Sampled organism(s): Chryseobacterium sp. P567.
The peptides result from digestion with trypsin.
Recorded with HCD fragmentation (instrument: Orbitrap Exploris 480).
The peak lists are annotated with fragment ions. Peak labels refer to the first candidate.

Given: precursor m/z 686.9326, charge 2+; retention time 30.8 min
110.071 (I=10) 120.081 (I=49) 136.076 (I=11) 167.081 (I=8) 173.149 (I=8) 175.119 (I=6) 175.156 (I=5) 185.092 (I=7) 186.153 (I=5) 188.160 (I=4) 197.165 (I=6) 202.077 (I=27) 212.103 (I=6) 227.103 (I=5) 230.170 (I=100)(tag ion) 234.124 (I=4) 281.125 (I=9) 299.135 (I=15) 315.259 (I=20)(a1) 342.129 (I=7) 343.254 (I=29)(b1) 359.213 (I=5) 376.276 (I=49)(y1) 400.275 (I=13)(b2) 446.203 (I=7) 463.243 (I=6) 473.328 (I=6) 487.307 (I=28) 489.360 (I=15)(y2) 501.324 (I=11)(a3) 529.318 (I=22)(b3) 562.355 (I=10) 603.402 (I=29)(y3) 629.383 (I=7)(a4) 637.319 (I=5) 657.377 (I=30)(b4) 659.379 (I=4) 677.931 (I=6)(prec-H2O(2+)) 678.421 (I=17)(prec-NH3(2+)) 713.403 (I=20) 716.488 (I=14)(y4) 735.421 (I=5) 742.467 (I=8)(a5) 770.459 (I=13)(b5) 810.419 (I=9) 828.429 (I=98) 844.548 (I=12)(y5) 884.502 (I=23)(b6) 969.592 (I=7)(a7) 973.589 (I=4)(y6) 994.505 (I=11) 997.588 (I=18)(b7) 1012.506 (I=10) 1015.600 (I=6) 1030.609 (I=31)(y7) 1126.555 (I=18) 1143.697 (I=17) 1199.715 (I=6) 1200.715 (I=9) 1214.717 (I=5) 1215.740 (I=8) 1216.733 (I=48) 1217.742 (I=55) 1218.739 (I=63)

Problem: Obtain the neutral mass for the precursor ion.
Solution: Subtract 1.00728 from the m/z and multiply the result by 2: 1371.851 Da.

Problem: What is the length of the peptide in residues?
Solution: 8 residues in total.

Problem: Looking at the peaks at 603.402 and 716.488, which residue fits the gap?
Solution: The residue matching the gap of 113.086 is leucine or isoleucine (L/I), residue mass 113.084.

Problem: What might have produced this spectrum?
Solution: (+229.16)-LGEQINIK(+229.16)
Certainty: secure

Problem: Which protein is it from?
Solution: DUF2132 domain-containing protein (EU348_13935, A0A411DPJ6, Chryseobacterium indologenes), residues 31 to 38; it is shared, with other genes numbering 1.

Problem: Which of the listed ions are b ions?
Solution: b1, b2, b3, b4, b5, b6 and b7.

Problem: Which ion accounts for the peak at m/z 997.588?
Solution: m/z 997.588 represents b7, namely the first 7 residues (LGEQINI), charge 1+.